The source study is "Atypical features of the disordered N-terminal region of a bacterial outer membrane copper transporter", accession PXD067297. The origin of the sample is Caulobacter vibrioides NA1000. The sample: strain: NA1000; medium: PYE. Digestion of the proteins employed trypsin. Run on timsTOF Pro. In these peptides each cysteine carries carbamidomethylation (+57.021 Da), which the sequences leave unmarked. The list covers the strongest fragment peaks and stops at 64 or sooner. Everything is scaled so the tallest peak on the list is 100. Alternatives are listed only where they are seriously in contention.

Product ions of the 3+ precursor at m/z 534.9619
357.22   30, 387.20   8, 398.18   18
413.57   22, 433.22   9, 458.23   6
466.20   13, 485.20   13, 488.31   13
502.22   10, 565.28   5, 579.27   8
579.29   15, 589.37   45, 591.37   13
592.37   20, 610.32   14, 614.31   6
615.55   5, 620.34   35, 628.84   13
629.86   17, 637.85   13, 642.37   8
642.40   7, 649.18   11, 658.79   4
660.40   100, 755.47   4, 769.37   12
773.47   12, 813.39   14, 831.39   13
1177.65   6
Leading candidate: GASLPSTESLATTLVR
Confidence: high
Mods: none
Elemental formula: C68H119N19O25
Mass error: +0.9 ppm
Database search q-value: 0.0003
From protein: 2,3-bisphosphoglycerate-dependent phosphoglycerate mutase (gpmA, B8GYN6)
Organism: Caulobacter vibrioides
Order not fixed by the main ion series: G1-L4, S6-T7, E8-L10, T12-R16
Peak labels: 589.37 [y5] | 614.31 [b7] | 628.84 [y12-H2O(2+)] | 637.85 [y12(2+)] | 642.40 [y6-H2O] | 660.40 [y6] | 755.47 [y7-H2O] | 1177.65 [y11]